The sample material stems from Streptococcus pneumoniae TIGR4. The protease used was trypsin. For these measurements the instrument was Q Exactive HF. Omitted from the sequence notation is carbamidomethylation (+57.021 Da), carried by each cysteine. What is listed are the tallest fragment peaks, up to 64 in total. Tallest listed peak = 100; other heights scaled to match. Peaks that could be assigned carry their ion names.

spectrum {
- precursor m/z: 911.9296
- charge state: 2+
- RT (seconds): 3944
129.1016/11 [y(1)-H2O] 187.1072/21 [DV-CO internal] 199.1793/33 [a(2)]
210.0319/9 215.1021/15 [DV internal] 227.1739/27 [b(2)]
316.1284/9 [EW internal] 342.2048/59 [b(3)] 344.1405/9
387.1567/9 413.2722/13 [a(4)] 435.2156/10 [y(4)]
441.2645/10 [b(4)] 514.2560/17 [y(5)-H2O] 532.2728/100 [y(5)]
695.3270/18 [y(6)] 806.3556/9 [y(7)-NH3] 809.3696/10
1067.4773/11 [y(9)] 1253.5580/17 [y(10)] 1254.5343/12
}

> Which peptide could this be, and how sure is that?
LLDVEWEDQYPSSNK, 0.99

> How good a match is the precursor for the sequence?
Theoretical m/z = 911.9283, thus error = +1.4 ppm.

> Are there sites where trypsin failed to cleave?
No missed cleavages.

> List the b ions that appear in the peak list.
b2, b3 and b4.

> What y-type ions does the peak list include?
y4, y5, y6, y9 and y10.